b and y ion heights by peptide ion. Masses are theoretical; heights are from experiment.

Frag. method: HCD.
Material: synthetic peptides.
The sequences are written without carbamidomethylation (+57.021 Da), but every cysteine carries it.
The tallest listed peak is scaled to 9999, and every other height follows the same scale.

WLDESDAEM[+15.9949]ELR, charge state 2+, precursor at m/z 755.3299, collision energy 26
175.12 1004 = y1, 288.20 537 = y2, 300.17 3181 = b2, 415.20 982 = b3, 417.25 446 = y3, 544.24 728 = b4, 564.28 837 = y4, 605.75 191 = y10++,
631.27 326 = b5, 662.29 189 = y11++, 693.32 1179 = y5, 746.30 985 = b6, 764.36 1678 = y6, 879.39 2112 = y7, 966.42 3308 = y8, 1095.46 1871 = y9,
1210.49 9999 = y10, 1323.57 1636 = y11

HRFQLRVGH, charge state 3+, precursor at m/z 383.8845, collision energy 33
147.59 198 = b2++, 156.08 9999 = y1, 213.10 779 = y2, 285.15 396 = b4++, 294.17 325 = b2, 312.17 238 = y3, 419.74 766 = b6++, 497.79 439 = b8++,
506.79 1290 = y8++, 581.35 334 = y5, 682.38 222 = b5

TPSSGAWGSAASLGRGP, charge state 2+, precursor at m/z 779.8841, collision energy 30
116.07 200 = y1, 173.09 451 = y2, 199.11 2151 = b2, 286.14 1268 = b3, 329.19 350 = y3, 373.17 935 = b4, 386.21 2406 = y4, 430.19 649 = b5,
499.30 1103 = y5, 501.23 2512 = b6, 529.77 314 = y11++, 586.33 2086 = y6, 657.37 2004 = y7, 680.83 638 = y15++, 687.31 1219 = b7, 693.84 719 = b15++,
722.35 475 = b16++, 728.40 1943 = y8, 729.36 5058 = y16++, 744.33 295 = b8, 815.44 2666 = y9, 872.46 9999 = y10, 973.44 316 = b11, 1058.54 7406 = y11,
1129.57 1667 = y12, 1186.60 3110 = y13, 1273.63 2075 = y14, 1360.66 2386 = y15

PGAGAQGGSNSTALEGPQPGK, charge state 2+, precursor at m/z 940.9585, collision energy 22
283.14 1095 = b4, 301.19 9999 = y3, 354.18 2397 = b5, 482.24 3257 = b6, 526.30 868 = y5, 539.26 711 = b7, 583.32 7221 = y6, 712.36 2624 = y7,
797.35 734 = b10, 825.45 1709 = y8, 828.40 803 = y18++, 863.92 1011 = y19++, 884.39 650 = b11, 896.48 1211 = y9, 997.53 847 = y10, 1056.47 1069 = b13,
1169.55 1387 = b14, 1298.60 4216 = b15, 1342.66 1506 = y14, 1355.62 727 = b16, 1399.68 2846 = y15, 1527.74 859 = y16, 1580.73 4199 = b18

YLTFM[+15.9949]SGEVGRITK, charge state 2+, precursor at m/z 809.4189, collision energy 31
147.11 1918 = y1, 248.16 1158 = y2, 277.15 5859 = b2, 378.20 3523 = b3, 574.37 4106 = y5, 620.82 3513 = y11++, 671.35 9999 = y12++, 673.44 3198 = y6,
727.89 1052 = y13++, 859.50 4502 = y8, 946.53 9228 = y9, 1093.57 4724 = y10, 1240.64 3901 = y11, 1341.68 1460 = y12

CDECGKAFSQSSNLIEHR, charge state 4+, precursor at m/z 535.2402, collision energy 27
175.12 1089 = y1, 276.06 1863 = b2, 277.66 1427 = y4++, 312.18 3340 = y2, 334.20 958 = y5++, 375.63 316 = b6++, 391.22 804 = y6++, 405.11 1182 = b3,
411.15 372 = b7++, 434.74 458 = y7++, 441.22 9999 = y3, 478.25 1755 = y8++, 484.68 329 = b8++, 525.27 1514 = y14+++, 528.20 784 = b9++, 542.28 1105 = y9++,
554.30 9394 = y4, 565.14 493 = b4, 578.62 2218 = y15+++, 585.80 3149 = y10++, 592.23 2095 = b10++, 621.63 2856 = y16+++, 635.74 1549 = b11++, 659.33 1654 = y11++,
659.97 2387 = y17+++, 667.39 2571 = y5, 679.26 330 = b12++, 694.85 1726 = y12++, 736.28 2715 = b13++, 781.43 2790 = y6, 792.82 2287 = b14++, 821.29 1191 = b7,
868.46 959 = y7, 955.50 931 = y8, 968.36 1009 = b8, 1183.45 338 = b10

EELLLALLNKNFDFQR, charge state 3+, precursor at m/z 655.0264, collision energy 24
175.12 107 = y1, 259.09 1786 = b2, 283.14 38 = y4++, 303.18 107 = y2, 356.67 168 = y5++, 372.18 1113 = b3, 413.70 43 = y6++, 450.25 704 = y3,
477.74 327 = y7++, 485.26 569 = b4, 534.76 1075 = y8++, 565.27 1175 = y4, 591.31 2658 = y9++, 598.34 239 = b5, 626.37 89 = b11++, 647.85 3654 = y10++,
669.38 260 = b6, 683.37 9999 = y11++, 699.90 46 = b12++, 712.34 644 = y5, 739.91 9355 = y12++, 782.47 132 = b7, 796.45 3271 = y13++, 826.38 696 = y6,
852.99 2956 = y14++, 895.55 64 = b8, 917.51 198 = y15++, 954.48 116 = y7, 1068.52 162 = y8, 1181.61 46 = y9, 1251.73 29 = b11

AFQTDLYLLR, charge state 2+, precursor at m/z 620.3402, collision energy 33
175.12 2108 = y1, 219.11 3039 = b2, 288.20 1755 = y2, 339.22 56 = y5++, 347.17 1106 = b3, 401.29 2873 = y3, 448.22 302 = b4, 511.29 174 = y8++,
563.25 133 = b5, 564.35 4726 = y4, 584.82 58 = y9++, 676.33 67 = b6, 677.43 4404 = y5, 792.46 4301 = y6, 893.51 9999 = y7, 1021.57 5810 = y8,
1168.64 86 = y9

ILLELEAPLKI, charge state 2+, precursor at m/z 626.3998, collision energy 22
132.10 338 = y1, 227.18 6747 = b2, 260.20 1120 = y2, 340.26 1255 = b3, 469.30 2076 = b4, 470.33 2287 = y4, 513.32 2751 = y9++, 541.37 1981 = y5,
560.85 829 = b10++, 569.86 454 = y10++, 582.39 950 = b5, 670.41 2484 = y6, 711.43 862 = b6, 782.47 1759 = b7, 783.50 3347 = y7, 879.52 271 = b8,
912.54 4011 = y8, 992.60 1579 = b9, 1025.62 9999 = y9, 1120.70 489 = b10, 1138.71 972 = y10

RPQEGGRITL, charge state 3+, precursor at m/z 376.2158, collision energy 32
132.10 1688 = y1, 191.61 742 = b3++, 233.15 682 = y2, 254.16 9999 = b2, 382.22 2002 = b3, 391.21 1792 = b7++, 498.27 278 = b9++, 502.33 203 = y4,
559.36 1141 = y5, 616.38 4604 = y6, 625.31 218 = b6, 745.42 891 = y7

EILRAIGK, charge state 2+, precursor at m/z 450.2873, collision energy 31
147.11 6913 = y1, 204.13 9999 = y2, 243.13 1666 = b2, 317.22 1335 = y3, 329.22 875 = y6++, 385.77 2298 = y7++, 512.32 1084 = b4, 544.36 1913 = y5,
583.36 2204 = b5, 657.44 8520 = y6, 696.44 4279 = b6, 753.46 5009 = b7

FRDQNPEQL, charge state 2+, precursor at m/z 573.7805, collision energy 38
132.10 842 = y1, 260.16 645 = y2, 274.13 47 = b4++, 304.18 501 = b2, 331.16 482 = b5++, 379.68 427 = b6++, 389.20 37 = y3, 419.20 1311 = b3,
444.20 91 = b7++, 486.26 253 = y4, 547.26 1555 = b4, 661.31 9999 = b5, 758.36 297 = b6, 887.40 2658 = b7, 1015.46 273 = b8

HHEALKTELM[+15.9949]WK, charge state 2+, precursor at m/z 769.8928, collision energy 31
147.11 547 = y1, 275.13 9999 = b2, 333.19 2614 = y2, 404.17 1293 = b3, 475.20 1208 = b4, 480.23 1250 = y3, 530.28 172 = b9++, 588.29 2026 = b5,
593.31 933 = y4, 603.80 484 = b10++, 632.83 213 = y10++, 696.84 558 = b11++, 701.36 6528 = y11++, 716.38 677 = b6, 722.35 429 = y5, 823.40 1066 = y6,
946.47 604 = b8, 951.50 1019 = y7, 1059.56 527 = b9, 1064.58 617 = y8, 1135.62 1581 = y9, 1206.59 685 = b10, 1264.66 3022 = y10, 1401.72 496 = y11

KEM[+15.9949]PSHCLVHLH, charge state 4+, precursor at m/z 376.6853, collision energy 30
136.08 1772 = y3+++, 156.08 9999 = y1, 203.61 726 = y3++, 269.16 1776 = y2, 305.83 718 = y7+++, 363.67 301 = b6++, 367.19 1169 = y9+++, 389.71 706 = y6++,
406.22 1704 = y3, 443.68 629 = b7++, 458.23 1793 = y7++, 501.75 779 = y8++, 505.29 622 = y4, 550.28 1854 = y9++, 589.27 253 = b5, 778.40 547 = y6